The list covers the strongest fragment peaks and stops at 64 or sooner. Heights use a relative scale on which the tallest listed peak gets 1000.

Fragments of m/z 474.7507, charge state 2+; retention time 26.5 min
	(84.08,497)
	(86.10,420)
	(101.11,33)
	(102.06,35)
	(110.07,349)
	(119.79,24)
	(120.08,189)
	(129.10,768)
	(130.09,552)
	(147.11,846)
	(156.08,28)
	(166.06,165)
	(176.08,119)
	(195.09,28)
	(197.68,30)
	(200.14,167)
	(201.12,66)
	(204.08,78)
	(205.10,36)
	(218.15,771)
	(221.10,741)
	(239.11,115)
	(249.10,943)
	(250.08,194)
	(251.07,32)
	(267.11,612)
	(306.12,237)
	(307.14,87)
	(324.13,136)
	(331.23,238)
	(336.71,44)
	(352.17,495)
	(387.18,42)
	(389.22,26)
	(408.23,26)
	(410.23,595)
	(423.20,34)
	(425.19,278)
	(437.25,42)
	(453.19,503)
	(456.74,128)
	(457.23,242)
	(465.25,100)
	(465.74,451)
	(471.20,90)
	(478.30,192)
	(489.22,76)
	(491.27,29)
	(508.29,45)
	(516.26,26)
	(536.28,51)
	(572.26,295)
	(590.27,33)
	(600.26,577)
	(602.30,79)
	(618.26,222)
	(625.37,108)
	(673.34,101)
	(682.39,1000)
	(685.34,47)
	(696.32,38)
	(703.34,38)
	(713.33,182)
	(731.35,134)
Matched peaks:
84.08: imm K-NH3
86.10: imm L/I
101.11: imm K
102.06: a1
110.07: imm H
120.08: imm F
129.10: y1-H2O
130.09: y1-NH3
147.11: y1
195.09: int. HG
200.14: y2-H2O
201.12: y2-NH3
205.10: int. GF
218.15: y2
239.11: a2
249.10: b2-H2O
267.11: b2
306.12: b3-H2O
324.13: b3
331.23: y3
352.17: int. GFF
408.23: int. FFL
410.23: y7²⁺
453.19: b4-H2O
465.25: int. GFFL
465.74: p-H2O²⁺
471.20: b4
478.30: y4
489.22: int. HGFF
600.26: b5-H2O
618.26: b5
625.37: y5
682.39: y6
713.33: b6-H2O
731.35: b6
Best match: EHGFFLAK
Confidence: almost certain, 99%
PTMs: none
Elemental formula: C46H65N11O11
Calculated mass: 947.4865 Da
Explained intensity: 79%
Bond coverage: 7 of 7
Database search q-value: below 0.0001
Neutral mass: 947.487 Da

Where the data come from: The sample was taken from Sordaria macrospora. Sample conditions: strain: R19027 (wild type); genotype: wild type; genome: PRJNA391581; material: mycelium; time: 7 days; medium: BMM liquid medium; method: trypsin digestion, pH 8. The proteins underwent trypsin digestion.